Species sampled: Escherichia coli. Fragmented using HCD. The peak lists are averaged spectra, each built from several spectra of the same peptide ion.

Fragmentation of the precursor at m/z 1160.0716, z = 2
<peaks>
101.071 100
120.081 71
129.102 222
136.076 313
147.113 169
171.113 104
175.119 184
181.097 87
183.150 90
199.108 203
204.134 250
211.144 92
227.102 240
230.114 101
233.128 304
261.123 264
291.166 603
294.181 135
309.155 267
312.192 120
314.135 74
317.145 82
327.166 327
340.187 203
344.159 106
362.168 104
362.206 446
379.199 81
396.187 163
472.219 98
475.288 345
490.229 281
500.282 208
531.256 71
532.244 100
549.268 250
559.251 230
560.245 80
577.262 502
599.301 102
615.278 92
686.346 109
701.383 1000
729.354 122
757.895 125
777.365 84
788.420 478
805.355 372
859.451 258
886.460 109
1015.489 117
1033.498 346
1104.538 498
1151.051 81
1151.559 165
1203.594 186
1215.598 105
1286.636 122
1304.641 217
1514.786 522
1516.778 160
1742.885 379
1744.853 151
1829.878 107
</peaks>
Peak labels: 101.07 [immonium Q], 129.10 [y1-H2O+], 136.08 [immonium Y], 147.11 [y1+], 171.11 [internal VA], 181.10 [internal PT-H2O], 183.15 [internal PL-CO], 199.11 [internal PT], 204.13 [y2+], 211.14 [internal PL], 227.10 [internal PE], 230.11 [internal TQ], 233.13 [a2+], 261.12 [b2+], 291.17 [y3+], 294.18 [internal PLT-H2O], 309.16 [internal PTQ-H2O], 312.19 [internal PLT], 314.14 [internal SPE], 317.15 [internal TQS], 327.17 [internal PTQ], 340.19 [internal PEL], 344.16 [b3-H2O+], 362.17 [b3+], 362.21 [y4+], 472.22 [b4-H2O+], 475.29 [y5+], 490.23 [b4+], 549.27 [a5+], 559.25 [b5-H2O+], 560.25 [b5-H2O+ iso1], 577.26 [b5+], 701.38 [y7+], 757.90 [y15++], 777.37 [a7+], 788.42 [y8+], 805.36 [b7+], 859.45 [y9+], 1015.49 [b9+], 1033.50 [y10+], 1104.54 [y11+], 1151.56 [precursor-NH3++], 1203.59 [y12+], 1215.60 [b11+], 1286.64 [b12+], 1304.64 [y13+], 1514.79 [y15+], 1742.89 [y17+]
Best match: YPTQSPMPLTVAC(pam)ASPELASGK - high, 99%
PTMs: propionamide on C13 | Elemental formula: C101H163N25O33S2 | Matched intensity: 86% | Bonds covered: 17 of 21